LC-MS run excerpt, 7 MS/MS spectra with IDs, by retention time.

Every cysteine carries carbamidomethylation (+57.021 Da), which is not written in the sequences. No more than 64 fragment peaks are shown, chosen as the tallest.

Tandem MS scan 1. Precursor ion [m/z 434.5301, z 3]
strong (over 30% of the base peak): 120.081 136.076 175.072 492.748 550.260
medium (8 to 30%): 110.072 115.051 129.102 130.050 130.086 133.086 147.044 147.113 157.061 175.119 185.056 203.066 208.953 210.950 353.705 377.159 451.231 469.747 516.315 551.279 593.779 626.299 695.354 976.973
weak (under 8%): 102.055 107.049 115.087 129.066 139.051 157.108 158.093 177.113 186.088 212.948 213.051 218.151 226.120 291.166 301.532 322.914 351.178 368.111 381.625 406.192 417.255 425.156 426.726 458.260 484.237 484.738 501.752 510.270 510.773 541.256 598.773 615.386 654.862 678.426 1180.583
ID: DSDN(+0.98)YRVFER 0.99
Molecular formula: C55H80N16O21 | Error: +0.1 ppm | Intensity explained: 55%
Annotated peaks: 175.119 (y1), 451.231 (y3), 226.120 (y3++), 353.705 (y5++), 492.748 (y7++), 550.260 (y8++), 593.779 (y9++), 203.066 (b2), 157.108 (y1-H2O), 158.093 (y1-NH3), 426.726 (y6-NH3++), 484.237 (y7-NH3++), 541.256 (y8-H2O++), 185.056 (b2-H2O), 175.072 (a2), 102.055 (imm. E), 120.081 (imm. F), 136.076 (imm. Y), 484.738 (y7-NH3++ isotope)

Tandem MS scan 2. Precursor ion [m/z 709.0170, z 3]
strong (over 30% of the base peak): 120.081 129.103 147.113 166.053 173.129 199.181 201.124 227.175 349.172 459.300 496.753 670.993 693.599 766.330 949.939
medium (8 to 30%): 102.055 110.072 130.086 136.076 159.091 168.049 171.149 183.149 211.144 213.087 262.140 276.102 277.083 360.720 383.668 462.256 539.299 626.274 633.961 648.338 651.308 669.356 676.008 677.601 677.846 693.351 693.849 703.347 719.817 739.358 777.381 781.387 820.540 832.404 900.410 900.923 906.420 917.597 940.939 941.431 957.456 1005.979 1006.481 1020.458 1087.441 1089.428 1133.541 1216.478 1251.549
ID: ILPRMHEDINEEWISDK 0.99
Molecular formula: C93H145N25O30S | Error: -0.9 ppm | Intensity explained: 58%
Annotated peaks: 147.113 (y1), 262.140 (y2), 349.172 (y3), 462.256 (y4), 648.338 (y5), 777.381 (y6), 906.420 (y7), 1020.458 (y8), 1133.541 (y9), 949.939 (y15++), 1006.481 (y16++), 227.175 (b2), 496.753 (b8++), 739.358 (b12++), 832.404 (b13++), 129.103 (y1-H2O), 130.086 (y1-NH3), 940.939 (y15-H2O++), 941.431 (y15-NH3++), 199.181 (a2), 703.347 (precursor-NH3+++), 173.129 (int. IS-CO), 183.149 (int. LP-CO), 201.124 (int. IS), 211.144 (int. LP), 651.308 (int. PRMHE), 766.330 (int. PRMHED), 102.055 (imm. E), 110.072 (imm. H), 159.091 (imm. W)

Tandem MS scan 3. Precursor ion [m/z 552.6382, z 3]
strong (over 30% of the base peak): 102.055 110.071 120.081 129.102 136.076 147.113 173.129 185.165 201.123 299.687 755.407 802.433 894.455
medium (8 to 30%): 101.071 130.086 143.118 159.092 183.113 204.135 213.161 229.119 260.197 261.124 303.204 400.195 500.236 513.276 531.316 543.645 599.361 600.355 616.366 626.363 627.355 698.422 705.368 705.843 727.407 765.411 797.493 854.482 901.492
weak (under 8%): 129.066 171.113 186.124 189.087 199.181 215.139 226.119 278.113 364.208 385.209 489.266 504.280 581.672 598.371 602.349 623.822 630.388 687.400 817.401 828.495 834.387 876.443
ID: AGDRLIEVN(+0.98)GVDLVGK 0.99
Molecular formula: C71H122N20O25 | Error: +2.3 ppm | Intensity explained: 44%
Annotated peaks: 147.113 (y1), 204.135 (y2), 303.204 (y3), 531.316 (y5), 630.388 (y6), 687.400 (y7), 802.433 (y8), 901.492 (y9), 129.066 (b2), 400.195 (b4), 513.276 (b5), 626.363 (b6), 755.407 (b7), 854.482 (b8), 129.102 (y1-H2O), 130.086 (y1-NH3), 186.124 (y2-H2O), 101.071 (a2), 598.371 (a6), 727.407 (a7), 385.209 (int. GVDL), 102.055 (imm. E)

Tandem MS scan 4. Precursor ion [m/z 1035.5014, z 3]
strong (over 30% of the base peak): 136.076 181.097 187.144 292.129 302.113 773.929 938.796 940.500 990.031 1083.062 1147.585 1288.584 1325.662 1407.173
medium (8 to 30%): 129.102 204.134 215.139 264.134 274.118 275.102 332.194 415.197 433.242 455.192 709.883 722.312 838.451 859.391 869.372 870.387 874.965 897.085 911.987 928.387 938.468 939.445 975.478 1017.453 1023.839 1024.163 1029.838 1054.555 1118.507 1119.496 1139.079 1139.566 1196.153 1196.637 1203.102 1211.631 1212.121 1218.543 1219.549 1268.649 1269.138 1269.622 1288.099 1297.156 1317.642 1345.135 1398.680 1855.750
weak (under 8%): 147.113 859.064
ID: YQYGGNQEGEVGFEPCYAEVLRVVRGK 0.99
Molecular formula: C137H206N38O43S | Error: +0.1 ppm | Intensity explained: 54%
Annotated peaks: 147.113 (y1), 204.134 (y2), 773.929 (y13++), 838.451 (y14++), 911.987 (y15++), 940.500 (y16++), 990.031 (y17++), 1054.555 (y18++), 1083.062 (y19++), 1147.585 (y20++), 1268.649 (y22++), 1297.156 (y23++), 1325.662 (y24++), 1407.173 (y25++), 292.129 (b2), 455.192 (b3), 129.102 (y1-H2O), 1139.079 (y20-NH3++), 1203.102 (y21-NH3++), 1398.680 (y25-NH3++), 274.118 (b2-H2O), 275.102 (b2-NH3), 264.134 (a2), 1029.838 (precursor-NH3+++), 136.076 (imm. Y)

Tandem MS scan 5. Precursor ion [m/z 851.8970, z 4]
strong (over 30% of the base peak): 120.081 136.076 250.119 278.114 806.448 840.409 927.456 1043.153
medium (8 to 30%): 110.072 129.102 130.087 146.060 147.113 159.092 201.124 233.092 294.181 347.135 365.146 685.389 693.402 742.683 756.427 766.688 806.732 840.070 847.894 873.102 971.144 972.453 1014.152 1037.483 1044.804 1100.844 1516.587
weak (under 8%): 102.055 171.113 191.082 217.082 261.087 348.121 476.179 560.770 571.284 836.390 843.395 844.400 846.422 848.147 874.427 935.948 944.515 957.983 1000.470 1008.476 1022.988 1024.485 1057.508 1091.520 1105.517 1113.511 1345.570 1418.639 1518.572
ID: NYSEMYVTCARDGMDPEGLLRQPEAGGIFK 0.90
Molecular formula: C146H226N40O48S3 | Error: -1.4 ppm | Intensity explained: 64%
Annotated peaks: 147.113 (y1), 294.181 (y2), 693.402 (y13++), 806.448 (y15++), 873.102 (y24+++), 927.456 (y25+++), 971.144 (y26+++), 1014.152 (y27+++), 1043.153 (y28+++), 278.114 (b2), 365.146 (b3), 129.102 (y1-H2O), 130.087 (y1-NH3), 261.087 (b2-NH3), 347.135 (b3-H2O), 348.121 (b3-NH3), 476.179 (b4-H2O), 250.119 (a2), 171.113 (int. GL), 201.124 (int. VT), 217.082 (int. SE), 102.055 (imm. E), 120.081 (imm. F), 136.076 (imm. Y)

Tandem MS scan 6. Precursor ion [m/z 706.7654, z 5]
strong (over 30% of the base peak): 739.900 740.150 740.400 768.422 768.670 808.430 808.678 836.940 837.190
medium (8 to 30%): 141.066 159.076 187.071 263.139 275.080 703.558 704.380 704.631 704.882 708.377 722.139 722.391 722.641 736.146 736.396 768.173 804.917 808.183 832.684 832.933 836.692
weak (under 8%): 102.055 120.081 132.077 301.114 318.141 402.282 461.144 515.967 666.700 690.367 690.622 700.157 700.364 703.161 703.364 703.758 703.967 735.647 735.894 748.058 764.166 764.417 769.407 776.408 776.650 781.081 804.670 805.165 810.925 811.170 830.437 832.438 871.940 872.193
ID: GENCIAAGRLFVEDSIHDEFVRRVVEEVRK 0.90
Molecular formula: C152H245N47O48S | Error: +0.3 ppm | Intensity explained: 10%
Annotated peaks: 402.282 (y3), 515.967 (y12+++), 666.700 (y16+++), 748.058 (y18+++), 781.081 (y19+++), 187.071 (b2), 301.114 (b3), 461.144 (b4), 159.076 (a2), 703.161 (precursor-H2O^5), 703.364 (precursor-NH3^5), 102.055 (imm. E), 120.081 (imm. F)

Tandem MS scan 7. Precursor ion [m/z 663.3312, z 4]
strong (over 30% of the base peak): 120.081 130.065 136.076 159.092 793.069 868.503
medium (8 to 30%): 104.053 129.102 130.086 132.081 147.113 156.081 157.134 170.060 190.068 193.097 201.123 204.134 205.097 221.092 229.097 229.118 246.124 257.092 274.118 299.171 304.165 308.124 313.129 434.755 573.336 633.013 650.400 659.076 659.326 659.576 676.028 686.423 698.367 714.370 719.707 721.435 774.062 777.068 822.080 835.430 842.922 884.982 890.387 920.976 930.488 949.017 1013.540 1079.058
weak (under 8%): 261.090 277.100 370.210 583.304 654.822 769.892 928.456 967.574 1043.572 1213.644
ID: WSGYMEGAVEAGERAAREVLNGLGK 0.90
Molecular formula: C114H180N34O37S | Error: -0.5 ppm | Intensity explained: 54%
Annotated peaks: 147.113 (y1), 204.134 (y2), 884.982 (y17++), 949.017 (y19++), 633.013 (y19+++), 1013.540 (y20++), 676.028 (y20+++), 1079.058 (y21++), 719.707 (y21+++), 774.062 (y22+++), 793.069 (y23+++), 822.080 (y24+++), 274.118 (b2), 129.102 (y1-H2O), 130.086 (y1-NH3), 967.574 (y9-H2O), 313.129 (b3-H2O), 246.124 (a2), 659.076 (precursor-NH3++++), 193.097 (int. GY-CO), 201.123 (int. VE-CO), 221.092 (int. GY), 229.118 (int. VE), 261.090 (int. ME), 308.124 (int. SGY), 104.053 (imm. M), 136.076 (imm. Y), 159.092 (imm. W), 659.326 (precursor-NH3++++ isotope), 659.576 (precursor-NH3++++ 2nd isotope)

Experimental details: The sample analysed here came from Homo sapiens. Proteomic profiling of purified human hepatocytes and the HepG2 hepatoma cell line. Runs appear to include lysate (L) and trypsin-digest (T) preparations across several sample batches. The sample: method: Q Exactive, LC-MS/MS. Proteolytic enzyme: trypsin. Fragmentation was done with HCD.